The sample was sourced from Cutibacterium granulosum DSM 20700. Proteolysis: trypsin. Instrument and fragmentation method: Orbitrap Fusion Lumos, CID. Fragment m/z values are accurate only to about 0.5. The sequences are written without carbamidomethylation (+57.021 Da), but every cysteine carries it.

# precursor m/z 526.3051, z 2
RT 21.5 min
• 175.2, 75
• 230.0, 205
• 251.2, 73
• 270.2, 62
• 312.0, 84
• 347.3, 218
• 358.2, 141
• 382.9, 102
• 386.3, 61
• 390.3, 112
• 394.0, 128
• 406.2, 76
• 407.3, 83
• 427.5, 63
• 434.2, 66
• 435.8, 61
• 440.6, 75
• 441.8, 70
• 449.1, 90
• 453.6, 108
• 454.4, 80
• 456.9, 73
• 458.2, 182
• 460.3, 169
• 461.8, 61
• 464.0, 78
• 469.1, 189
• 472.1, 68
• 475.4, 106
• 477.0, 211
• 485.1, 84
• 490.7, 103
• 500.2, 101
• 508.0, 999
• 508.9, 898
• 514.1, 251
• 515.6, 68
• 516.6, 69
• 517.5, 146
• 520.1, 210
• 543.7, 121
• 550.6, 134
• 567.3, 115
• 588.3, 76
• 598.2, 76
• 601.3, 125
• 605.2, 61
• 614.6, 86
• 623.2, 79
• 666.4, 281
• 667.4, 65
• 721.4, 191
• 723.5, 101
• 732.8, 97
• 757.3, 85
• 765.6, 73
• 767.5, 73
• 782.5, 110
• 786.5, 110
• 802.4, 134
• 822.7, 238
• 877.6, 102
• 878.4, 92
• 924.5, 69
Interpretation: TQGVVIAAHR
P(correct): 99%
Share of listed intensity explained: 21% | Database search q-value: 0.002 | Protein match: 20S proteasome beta-type subunit (H641_01463, U1FEU6) | Position in protein: 58-67 | Measured neutral mass: 1050.596 Da | Peptide ends: one end was not made by the enzyme | Order not fixed by the main ion series: T1-Q2
Fragment annotation:
• 175.2, 75 y1
• 230.0, 205 b2
• 251.2, 73 n/a
• 270.2, 62 b3-NH3
• 312.0, 84 y2
• 347.3, 218 n/a
• 358.2, 141 a4
• 382.9, 102 n/a
• 386.3, 61 b4
• 390.3, 112 n/a
• 394.0, 128 n/a
• 406.2, 76 n/a
• 407.3, 83 n/a
• 427.5, 63 n/a
• 434.2, 66 n/a
• 435.8, 61 n/a
• 440.6, 75 n/a
• 441.8, 70 n/a
• 449.1, 90 n/a
• 453.6, 108 n/a
• 454.4, 80 n/a
• 456.9, 73 n/a
• 458.2, 182 n/a
• 460.3, 169 n/a
• 461.8, 61 n/a
• 464.0, 78 n/a
• 469.1, 189 n/a
• 472.1, 68 n/a
• 475.4, 106 n/a
• 477.0, 211 n/a
• 485.1, 84 b5
• 490.7, 103 n/a
• 500.2, 101 n/a
• 508.0, 999 n/a
• 508.9, 898 n/a
• 514.1, 251 n/a
• 515.6, 68 n/a
• 516.6, 69 n/a
• 517.5, 146 prec-H2O 2+
• 520.1, 210 n/a
• 543.7, 121 n/a
• 550.6, 134 n/a
• 567.3, 115 y5
• 588.3, 76 n/a
• 598.2, 76 b6
• 601.3, 125 n/a
• 605.2, 61 n/a
• 614.6, 86 n/a
• 623.2, 79 n/a
• 666.4, 281 y6
• 667.4, 65 y6 iso1
• 721.4, 191 n/a
• 723.5, 101 n/a
• 732.8, 97 n/a
• 757.3, 85 n/a
• 765.6, 73 y7
• 767.5, 73 n/a
• 782.5, 110 n/a
• 786.5, 110 n/a
• 802.4, 134 n/a
• 822.7, 238 y8
• 877.6, 102 b9
• 878.4, 92 n/a
• 924.5, 69 n/a